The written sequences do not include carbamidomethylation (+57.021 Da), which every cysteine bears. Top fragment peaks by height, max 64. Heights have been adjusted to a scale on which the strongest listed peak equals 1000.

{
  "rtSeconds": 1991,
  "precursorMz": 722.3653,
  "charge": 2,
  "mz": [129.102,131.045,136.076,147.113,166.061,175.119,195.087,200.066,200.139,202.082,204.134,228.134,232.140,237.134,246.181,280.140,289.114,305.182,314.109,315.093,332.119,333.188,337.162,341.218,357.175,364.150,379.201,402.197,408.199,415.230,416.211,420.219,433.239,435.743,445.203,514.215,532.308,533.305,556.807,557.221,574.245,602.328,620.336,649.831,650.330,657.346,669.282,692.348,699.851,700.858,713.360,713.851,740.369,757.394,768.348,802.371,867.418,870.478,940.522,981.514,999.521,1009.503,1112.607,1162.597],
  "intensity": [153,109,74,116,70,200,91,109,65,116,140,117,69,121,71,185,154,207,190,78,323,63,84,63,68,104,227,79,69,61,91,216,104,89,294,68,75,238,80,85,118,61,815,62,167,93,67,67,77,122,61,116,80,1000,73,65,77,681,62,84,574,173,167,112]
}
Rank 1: (+43.01)-SSNLELHSLSTGR (prob. 99%)
Mass error: +3.2 ppm | Explained intensity: 67% | Taxon: Homo sapiens | Order not shown by the fragments: S2-N3
Explained peaks: {"131.045": "b(1)", "175.119": "y(1)", "200.066": "b(2)-H2O", "200.139": "int(NL-CO)", "202.082": "int(SN)", "228.134": "int(NL)", "232.140": "y(2)", "314.109": "b(3)-H2O", "315.093": "b(3)-NH3", "332.119": "b(3)", "333.188": "y(3)", "357.175": "int(NLE)", "379.201": "y(7)^2+", "420.219": "y(4)", "435.743": "y(8)^2+", "445.203": "b(4)", "533.305": "y(5)", "556.807": "y(10)^2+", "557.221": "b(5)-NH3", "574.245": "b(5)", "602.328": "y(6)-H2O", "620.336": "y(6)", "657.346": "y(12)^2+", "713.360": "prec-H2O^2+", "713.851": "prec-NH3^2+", "740.369": "y(7)-NH3", "757.394": "y(7)", "870.478": "y(8)", "981.514": "y(9)-H2O", "999.521": "y(9)", "1112.607": "y(10)"}

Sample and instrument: Source species: Homo sapiens. The sample: clinical group: histologically normal; time: adult; material: monocytes; extract: basic reversed-phase peptide fractionation; method: basic reversed-phase fractionation, LTQ Orbitrap Elite; fraction: 06. Fragmentation | HCD.